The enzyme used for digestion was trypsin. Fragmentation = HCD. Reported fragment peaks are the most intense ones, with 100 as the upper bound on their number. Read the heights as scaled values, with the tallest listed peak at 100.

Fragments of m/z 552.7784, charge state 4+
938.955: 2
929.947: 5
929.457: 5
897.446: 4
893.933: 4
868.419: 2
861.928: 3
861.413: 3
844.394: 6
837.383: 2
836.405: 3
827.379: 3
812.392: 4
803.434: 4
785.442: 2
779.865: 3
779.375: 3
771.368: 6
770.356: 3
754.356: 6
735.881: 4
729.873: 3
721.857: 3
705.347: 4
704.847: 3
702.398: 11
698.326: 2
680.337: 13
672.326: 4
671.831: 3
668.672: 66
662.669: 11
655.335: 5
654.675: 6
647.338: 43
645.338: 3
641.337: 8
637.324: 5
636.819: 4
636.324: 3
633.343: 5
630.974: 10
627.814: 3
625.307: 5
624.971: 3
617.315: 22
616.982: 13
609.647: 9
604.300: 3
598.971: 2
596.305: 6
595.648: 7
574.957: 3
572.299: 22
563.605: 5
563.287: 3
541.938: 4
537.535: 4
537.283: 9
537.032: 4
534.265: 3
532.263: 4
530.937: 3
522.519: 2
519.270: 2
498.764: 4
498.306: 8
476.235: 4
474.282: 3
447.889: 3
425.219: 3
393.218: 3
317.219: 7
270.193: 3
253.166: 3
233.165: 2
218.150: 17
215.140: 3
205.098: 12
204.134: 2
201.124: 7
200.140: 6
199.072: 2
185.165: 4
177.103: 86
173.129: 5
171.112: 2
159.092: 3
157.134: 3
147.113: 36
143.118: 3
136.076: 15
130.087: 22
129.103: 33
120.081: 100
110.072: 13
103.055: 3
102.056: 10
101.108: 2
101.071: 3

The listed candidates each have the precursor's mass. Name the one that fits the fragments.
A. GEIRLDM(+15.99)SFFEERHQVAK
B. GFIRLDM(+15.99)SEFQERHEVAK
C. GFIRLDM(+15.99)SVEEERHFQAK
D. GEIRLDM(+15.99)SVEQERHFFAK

B. Matching the b and y ions to the spectrum gives 5 for A, 13 for B, 10 for C and 3 for D.

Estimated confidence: confident
Peak labels: 147.113 [y1 +K]; 218.150 [y2 +A]; 317.219 [y3 +V]; 498.764 [y8(2+)]; 572.299 [y9(2+) +F]; 636.819 [y10(2+) +E]; 680.337 [y11(2+) +S]; 630.974 [y15(3+)]; 668.672 [y16(3+) +I]; 205.098 [b2 +GF]; 474.282 [b4 +IR]; 702.398 [b6 +LD]; 425.219 [b7(2+) +M(+15.99)]; 129.103 [y1-H2O]; 130.087 [y1-NH3]; 200.140 [y2-H2O]; 201.124 [y2-NH3]; 627.814 [y10-H2O(2+)]; 177.103 [a2]; 143.118 [internal-VA-CO]; 171.112 [internal-VA]; 270.193 [internal-IR]; 498.306 [internal-IRLD]; 101.071 [imm Q]; 101.108 [imm K]; 102.056 [imm E]; 110.072 [imm H]; 120.081 [imm F]; 637.324 [y10(2+) 13C]